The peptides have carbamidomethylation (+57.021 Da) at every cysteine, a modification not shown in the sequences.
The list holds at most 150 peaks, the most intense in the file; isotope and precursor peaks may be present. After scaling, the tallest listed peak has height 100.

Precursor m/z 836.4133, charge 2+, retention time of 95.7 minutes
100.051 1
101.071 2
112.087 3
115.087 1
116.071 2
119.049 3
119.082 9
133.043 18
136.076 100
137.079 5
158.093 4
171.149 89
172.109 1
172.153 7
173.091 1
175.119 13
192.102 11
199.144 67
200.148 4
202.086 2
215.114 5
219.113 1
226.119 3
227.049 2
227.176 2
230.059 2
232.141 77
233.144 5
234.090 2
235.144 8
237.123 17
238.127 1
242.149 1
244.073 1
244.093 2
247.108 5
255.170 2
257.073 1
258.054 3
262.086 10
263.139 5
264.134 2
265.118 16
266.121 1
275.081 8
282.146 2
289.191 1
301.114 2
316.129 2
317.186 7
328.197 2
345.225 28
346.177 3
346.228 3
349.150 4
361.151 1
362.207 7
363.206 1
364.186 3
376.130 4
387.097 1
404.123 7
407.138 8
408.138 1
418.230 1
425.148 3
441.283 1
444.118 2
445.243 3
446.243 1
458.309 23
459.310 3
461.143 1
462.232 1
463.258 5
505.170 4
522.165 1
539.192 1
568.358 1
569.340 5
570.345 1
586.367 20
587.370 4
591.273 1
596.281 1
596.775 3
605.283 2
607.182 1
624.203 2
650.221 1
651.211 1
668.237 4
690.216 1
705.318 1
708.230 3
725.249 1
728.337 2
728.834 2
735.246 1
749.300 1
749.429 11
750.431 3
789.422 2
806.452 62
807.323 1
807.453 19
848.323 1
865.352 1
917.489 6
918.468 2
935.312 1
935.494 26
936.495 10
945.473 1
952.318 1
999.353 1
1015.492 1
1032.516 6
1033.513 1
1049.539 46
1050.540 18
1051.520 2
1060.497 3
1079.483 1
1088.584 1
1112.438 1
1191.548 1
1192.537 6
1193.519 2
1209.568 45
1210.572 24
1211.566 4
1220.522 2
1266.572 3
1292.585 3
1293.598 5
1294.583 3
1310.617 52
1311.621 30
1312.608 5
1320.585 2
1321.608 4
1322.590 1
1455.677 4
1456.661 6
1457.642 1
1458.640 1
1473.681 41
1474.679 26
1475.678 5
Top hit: VVYTCNEGYQLIGR
Estimated probability: 99%
Modified residues: only the fixed ones; Formula: C73H114N20O23S; Monoisotopic mass: 1670.8086 Da; Precursor error: +2.0 ppm; Intensity explained: 90%; Bonds covered: 12 of 13; Neutral mass: 1670.812 Da
Peak identities:
- 175.119: y1
- 232.141: y2
- 345.225: y3
- 458.309: y4
- 586.367: y5
- 749.429: y6
- 806.452: y7
- 935.494: y8
- 1049.539: y9
- 1209.568: y10
- 605.283: y10^2
- 1310.617: y11
- 1473.681: y12
- 199.144: b2
- 362.207: b3
- 463.258: b4
- 158.093: y1-17
- 215.114: y2-17
- 328.197: y3-17
- 441.283: y4-17
- 569.340: y5-17
- 789.422: y7-17
- 917.489: y8-18
- 918.468: y8-17
- 1032.516: y9-17
- 1191.548: y10-18
- 1192.537: y10-17
- 596.281: y10-18^2
- 596.775: y10-17^2
- 1293.598: y11-17
- 1455.677: y12-18
- 1456.661: y12-17
- 728.337: y12-18^2
- 728.834: y12-17^2
- 445.243: b4-18
- 171.149: a2
- 227.176: internal LI
- 234.090: internal TC-28
- 235.144: internal VY-28
- 237.123: internal YT-28
- 242.149: internal QL
- 244.093: internal NE
- 247.108: internal YT-18
- 262.086: internal TC
- 263.139: internal VY
- 265.118: internal YT
- 275.081: internal CN
- 301.114: internal NEG
- 346.177: internal VYT-18
- 349.150: internal GYQ
- 364.186: internal VYT
- 376.130: internal TCN
- 404.123: internal CNE
- 407.138: internal YTC-18
- 425.148: internal YTC
- 461.143: internal CNEG
- 462.232: internal GYQL
- 505.170: internal TCNE
- 539.192: internal YTCN
- 101.071: immonium Q
- 112.087: immonium R-17
- 133.043: immonium C(cam)
- 136.076: immonium Y
- 137.079: immonium Y 13C
- 172.153: a2 13C
- 200.148: b2 13C
- 233.144: y2 13C
- 238.127: internal YT-28 13C
- 266.121: internal YT 13C
- 346.228: y3 13C
- 408.138: internal YTC-18 13C
- 446.243: b4-18 13C
- 459.310: y4 13C
- 570.345: y5-17 13C
- 587.370: y5 13C
- 750.431: y6 13C
- 807.453: y7 13C
- 936.495: y8 13C
- 1033.513: y9-17 13C
- 1050.540: y9 13C
- 1210.572: y10 13C
- 1211.566: y10 13C2
- 1311.621: y11 13C
- 1474.679: y12 13C
- 1475.678: y12 13C2

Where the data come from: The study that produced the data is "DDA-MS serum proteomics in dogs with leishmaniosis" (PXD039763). The material is from Canis lupus familiaris. Conditions of this sample: material: serum; extract: SCX elution 100 mM NH4HCO3. Proteolysis was carried out with trypsin. The mass spectrometer used for acquisition was Q Exactive.